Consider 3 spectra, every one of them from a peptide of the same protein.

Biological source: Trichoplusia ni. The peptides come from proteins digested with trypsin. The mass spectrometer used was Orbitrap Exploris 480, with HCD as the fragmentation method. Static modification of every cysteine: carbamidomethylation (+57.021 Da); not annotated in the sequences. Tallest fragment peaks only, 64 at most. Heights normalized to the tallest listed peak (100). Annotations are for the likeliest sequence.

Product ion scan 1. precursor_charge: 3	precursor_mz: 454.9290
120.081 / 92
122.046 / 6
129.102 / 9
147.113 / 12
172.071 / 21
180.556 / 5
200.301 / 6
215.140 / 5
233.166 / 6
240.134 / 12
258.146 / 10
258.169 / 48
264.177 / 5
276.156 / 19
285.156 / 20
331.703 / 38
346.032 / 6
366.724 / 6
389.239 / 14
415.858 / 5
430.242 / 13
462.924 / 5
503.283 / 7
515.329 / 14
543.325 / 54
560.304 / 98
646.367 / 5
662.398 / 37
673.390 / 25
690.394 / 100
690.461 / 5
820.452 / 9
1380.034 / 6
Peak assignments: y1 = 147.11 | y2 = 276.16 | y3 = 389.24 | y4 = 503.28 | y5 = 560.30 | y6 = 673.39 | y7 = 820.45 | y11++ = 646.37 | b4 = 430.24 | b5 = 543.33 | b6 = 690.39 | y1-H2O = 129.10 | y2-H2O = 258.15 | a5 = 515.33 | a6 = 662.40 | internal GN = 172.07 | internal TL = 215.14 | internal IGN = 285.16 | imm. F = 120.08
Call: ATRTLFIGNLEK
ID confidence: confident

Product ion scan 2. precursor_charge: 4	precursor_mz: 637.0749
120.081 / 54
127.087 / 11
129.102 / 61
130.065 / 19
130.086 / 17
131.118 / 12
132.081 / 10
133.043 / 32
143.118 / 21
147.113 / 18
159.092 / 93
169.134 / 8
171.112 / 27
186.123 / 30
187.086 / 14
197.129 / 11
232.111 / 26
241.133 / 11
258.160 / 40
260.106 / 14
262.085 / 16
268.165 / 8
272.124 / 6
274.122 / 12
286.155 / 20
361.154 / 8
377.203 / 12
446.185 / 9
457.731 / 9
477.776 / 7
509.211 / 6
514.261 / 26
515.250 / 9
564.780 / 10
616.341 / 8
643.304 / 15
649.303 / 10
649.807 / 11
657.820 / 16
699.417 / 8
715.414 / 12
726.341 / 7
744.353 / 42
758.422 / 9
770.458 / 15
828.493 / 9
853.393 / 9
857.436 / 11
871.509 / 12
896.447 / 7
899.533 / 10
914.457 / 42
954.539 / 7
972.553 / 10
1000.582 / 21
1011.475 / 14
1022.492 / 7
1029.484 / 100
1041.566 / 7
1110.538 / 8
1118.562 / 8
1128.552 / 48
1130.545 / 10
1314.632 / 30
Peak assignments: y1 = 147.11 | y3 = 377.20 | y4 = 514.26 | y5 = 643.30 | y6 = 744.35 | y7 = 857.44 | y8 = 914.46 | y8++ = 457.73 | y9 = 1029.48 | y9++ = 515.25 | y10 = 1128.55 | y10++ = 564.78 | y11 = 1314.63 | y11++ = 657.82 | b2 = 171.11 | b7 = 699.42 | b8 = 770.46 | b9 = 871.51 | b10 = 972.55 | y1-H2O = 129.10 | y1-NH3 = 130.09 | y6-H2O = 726.34 | y8-H2O = 896.45 | y9-H2O = 1011.48 | y10-H2O = 1110.54 | b10-H2O = 954.54 | b10-H2O++ = 477.78 | a2 = 143.12 | internal PV-CO = 169.13 | internal GK = 186.12 | internal PV = 197.13 | internal CV-CO = 232.11 | internal VW-CO = 258.16 | internal CV = 260.11 | internal TC = 262.09 | internal PVA = 268.17 | internal VDG = 272.12 | internal VW = 286.16 | internal TCV = 361.15 | internal CVW = 446.19 | imm. F = 120.08 | imm. C(cam) = 133.04 | imm. W = 159.09
Call: LGFGKPVATTCVWVDGLTEHTEK
ID confidence: confident

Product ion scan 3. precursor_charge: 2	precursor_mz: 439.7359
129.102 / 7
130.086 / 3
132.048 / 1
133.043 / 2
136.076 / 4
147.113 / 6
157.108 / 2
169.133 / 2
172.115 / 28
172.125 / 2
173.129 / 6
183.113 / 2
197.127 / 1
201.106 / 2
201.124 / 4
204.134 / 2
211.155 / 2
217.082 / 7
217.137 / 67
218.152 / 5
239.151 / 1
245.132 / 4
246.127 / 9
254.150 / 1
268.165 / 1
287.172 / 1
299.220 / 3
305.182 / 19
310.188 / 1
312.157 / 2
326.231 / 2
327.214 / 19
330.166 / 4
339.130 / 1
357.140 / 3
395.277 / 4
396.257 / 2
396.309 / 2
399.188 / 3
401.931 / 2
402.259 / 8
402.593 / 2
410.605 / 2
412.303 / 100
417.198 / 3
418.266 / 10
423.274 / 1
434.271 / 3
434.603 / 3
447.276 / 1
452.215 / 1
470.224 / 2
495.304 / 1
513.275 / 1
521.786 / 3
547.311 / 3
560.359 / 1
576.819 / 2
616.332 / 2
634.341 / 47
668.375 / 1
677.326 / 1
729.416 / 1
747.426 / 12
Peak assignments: y1 = 147.11 | y2 = 218.15 | y3 = 305.18 | y4 = 418.27 | y5 = 547.31 | y6 = 634.34 | y7 = 747.43 | b2 = 245.13 | y1-H2O = 129.10 | y1-NH3 = 130.09 | y2-NH3 = 201.12 | y3-H2O = 287.17 | y6-H2O = 616.33 | y7-H2O = 729.42 | a2 = 217.14 | internal SE = 217.08 | internal ISE-H2O = 312.16 | internal ISE = 330.17 | internal SEIS = 417.20
Call: MISEISAK
ID confidence: confident

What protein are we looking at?
Protein split ends isoform X1 (LOC113492996, A0A7E5VE49).